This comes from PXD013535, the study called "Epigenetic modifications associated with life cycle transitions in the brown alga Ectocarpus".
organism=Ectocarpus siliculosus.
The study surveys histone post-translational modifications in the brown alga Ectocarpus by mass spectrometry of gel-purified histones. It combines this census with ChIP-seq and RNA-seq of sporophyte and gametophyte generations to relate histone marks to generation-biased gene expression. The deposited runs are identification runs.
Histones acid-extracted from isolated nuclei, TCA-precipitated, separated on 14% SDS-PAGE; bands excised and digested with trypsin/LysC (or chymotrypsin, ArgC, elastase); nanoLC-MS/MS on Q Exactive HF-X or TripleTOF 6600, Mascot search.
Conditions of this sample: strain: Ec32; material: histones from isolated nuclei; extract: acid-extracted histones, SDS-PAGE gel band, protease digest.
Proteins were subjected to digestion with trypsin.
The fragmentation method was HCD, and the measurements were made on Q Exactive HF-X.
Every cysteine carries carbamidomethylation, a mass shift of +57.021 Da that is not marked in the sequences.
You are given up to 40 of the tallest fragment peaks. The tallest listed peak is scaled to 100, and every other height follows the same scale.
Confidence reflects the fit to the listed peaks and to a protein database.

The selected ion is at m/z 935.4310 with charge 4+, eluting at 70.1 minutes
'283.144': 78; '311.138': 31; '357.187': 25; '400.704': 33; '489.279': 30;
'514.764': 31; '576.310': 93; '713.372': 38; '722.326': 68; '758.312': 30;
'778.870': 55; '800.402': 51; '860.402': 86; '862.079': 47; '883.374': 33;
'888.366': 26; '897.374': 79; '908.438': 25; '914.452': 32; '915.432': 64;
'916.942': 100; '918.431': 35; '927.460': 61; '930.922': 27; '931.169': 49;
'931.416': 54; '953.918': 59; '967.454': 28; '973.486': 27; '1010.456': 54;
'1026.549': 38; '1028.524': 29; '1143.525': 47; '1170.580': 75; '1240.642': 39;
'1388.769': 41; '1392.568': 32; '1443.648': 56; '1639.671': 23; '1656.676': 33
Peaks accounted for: 489.279 y5 | 576.310 y6 | 713.372 y7 | 357.187 y7²⁺ | 800.402 y8 | 400.704 y8²⁺ | 915.432 y9 | 514.764 y10²⁺ | 1443.648 y14 | 722.326 y14²⁺ | 778.870 y15²⁺ | 860.402 y16²⁺ | 916.942 y17²⁺ | 973.486 y18²⁺ | 967.454 y26³⁺ | 311.138 b2 | 1392.568 b12 | 1656.676 b14 | 897.374 b15²⁺ | 953.918 b16²⁺ | 1010.456 b17²⁺ | 908.438 y17-NH3²⁺ | 1639.671 b14-NH3 | 888.366 b15-H2O²⁺ | 283.144 a2 | 930.922 p-H2O⁴⁺ | 931.169 p-NH3⁴⁺ | 931.416 p-NH3⁴⁺ iso1
Sequence: YFNDADLHETADYTHIIYIGNEDLN[+0.9840]SHSAATAR 0.98
Theoretical neutral mass: 3737.6870 Da; Precursor mass error: +2.1 ppm; Intensity explained: 73%